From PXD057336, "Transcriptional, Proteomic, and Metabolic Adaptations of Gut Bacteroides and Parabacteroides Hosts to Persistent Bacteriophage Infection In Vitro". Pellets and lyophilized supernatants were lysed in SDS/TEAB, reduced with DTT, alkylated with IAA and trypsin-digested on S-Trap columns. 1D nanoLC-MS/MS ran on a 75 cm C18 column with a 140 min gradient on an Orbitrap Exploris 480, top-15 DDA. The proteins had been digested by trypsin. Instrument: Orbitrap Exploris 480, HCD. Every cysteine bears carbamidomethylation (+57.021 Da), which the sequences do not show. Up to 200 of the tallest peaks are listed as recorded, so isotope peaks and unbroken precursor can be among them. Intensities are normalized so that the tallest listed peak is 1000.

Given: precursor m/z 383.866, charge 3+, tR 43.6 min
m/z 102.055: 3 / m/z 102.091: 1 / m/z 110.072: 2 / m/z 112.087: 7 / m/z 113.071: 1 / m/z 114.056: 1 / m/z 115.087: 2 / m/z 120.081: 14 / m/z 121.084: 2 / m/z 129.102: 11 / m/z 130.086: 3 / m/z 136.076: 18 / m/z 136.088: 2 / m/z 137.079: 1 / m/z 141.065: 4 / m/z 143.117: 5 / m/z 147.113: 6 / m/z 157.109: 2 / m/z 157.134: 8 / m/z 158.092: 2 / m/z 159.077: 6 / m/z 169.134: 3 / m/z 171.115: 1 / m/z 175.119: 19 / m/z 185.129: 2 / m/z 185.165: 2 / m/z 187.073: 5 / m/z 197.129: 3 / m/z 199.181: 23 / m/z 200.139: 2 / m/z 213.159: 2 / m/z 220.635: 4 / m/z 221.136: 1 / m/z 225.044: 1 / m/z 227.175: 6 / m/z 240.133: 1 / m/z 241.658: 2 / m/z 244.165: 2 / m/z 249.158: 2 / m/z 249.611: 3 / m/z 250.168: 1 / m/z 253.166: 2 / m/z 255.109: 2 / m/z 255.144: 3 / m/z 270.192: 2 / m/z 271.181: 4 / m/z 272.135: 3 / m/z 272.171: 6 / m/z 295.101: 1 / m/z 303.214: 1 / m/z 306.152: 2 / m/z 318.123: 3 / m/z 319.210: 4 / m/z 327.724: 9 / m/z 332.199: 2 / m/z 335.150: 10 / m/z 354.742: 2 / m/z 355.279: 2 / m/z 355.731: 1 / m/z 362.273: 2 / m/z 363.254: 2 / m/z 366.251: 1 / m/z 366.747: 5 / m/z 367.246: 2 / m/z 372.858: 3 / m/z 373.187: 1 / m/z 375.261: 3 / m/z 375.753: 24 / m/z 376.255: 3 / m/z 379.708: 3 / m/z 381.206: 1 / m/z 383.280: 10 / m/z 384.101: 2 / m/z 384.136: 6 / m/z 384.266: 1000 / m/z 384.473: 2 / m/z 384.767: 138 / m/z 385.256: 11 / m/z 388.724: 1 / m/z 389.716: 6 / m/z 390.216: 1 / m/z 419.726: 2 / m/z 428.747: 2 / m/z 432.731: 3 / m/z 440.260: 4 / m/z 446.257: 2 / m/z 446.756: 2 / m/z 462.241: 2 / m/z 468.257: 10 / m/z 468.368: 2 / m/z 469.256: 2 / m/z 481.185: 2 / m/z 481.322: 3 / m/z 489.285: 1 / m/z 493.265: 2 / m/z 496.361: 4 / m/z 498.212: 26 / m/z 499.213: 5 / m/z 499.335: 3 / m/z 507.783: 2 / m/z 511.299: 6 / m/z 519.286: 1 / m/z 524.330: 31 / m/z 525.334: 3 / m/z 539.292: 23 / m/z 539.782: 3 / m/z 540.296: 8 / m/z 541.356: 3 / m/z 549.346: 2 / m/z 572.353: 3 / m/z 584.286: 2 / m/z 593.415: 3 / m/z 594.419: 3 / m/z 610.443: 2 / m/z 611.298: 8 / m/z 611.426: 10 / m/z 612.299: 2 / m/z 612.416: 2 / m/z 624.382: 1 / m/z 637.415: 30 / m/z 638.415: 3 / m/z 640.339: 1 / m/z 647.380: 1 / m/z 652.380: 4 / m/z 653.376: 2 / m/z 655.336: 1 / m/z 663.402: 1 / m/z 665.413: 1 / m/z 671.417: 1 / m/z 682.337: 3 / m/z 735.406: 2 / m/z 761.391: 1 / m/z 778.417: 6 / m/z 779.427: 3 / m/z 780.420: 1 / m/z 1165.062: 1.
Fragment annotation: 175.119 is y1, 335.150 is y2, 498.212 is y3, 249.611 is y3++, 611.298 is y4, 306.152 is y4++, 682.337 is y5, 272.135 is b2, 468.257 is b4, 539.292 is b5, 652.380 is b6, 157.109 is y1-H2O, 158.092 is y1-NH3, 318.123 is y2-NH3, 481.185 is y3-NH3, 255.109 is b2-NH3, 440.260 is a4, 511.299 is a5, 624.382 is a6, 112.087 is immonium R-NH3, 136.076 is immonium Y, 137.079 is immonium Y iso1, 499.213 is y3 iso1, 540.296 is b5 iso1, 612.299 is y4 iso1
Possible peptides:
1. DRPVALYCR | 99%
Modifications: only the fixed ones
Molecular formula: C49H80N16O14S
Calculated mass: 1148.5761 Da
Explained intensity: 10%
Bond coverage: 6 of 8
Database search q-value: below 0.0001
Stretches of unproven order: D1-R2, P3-V4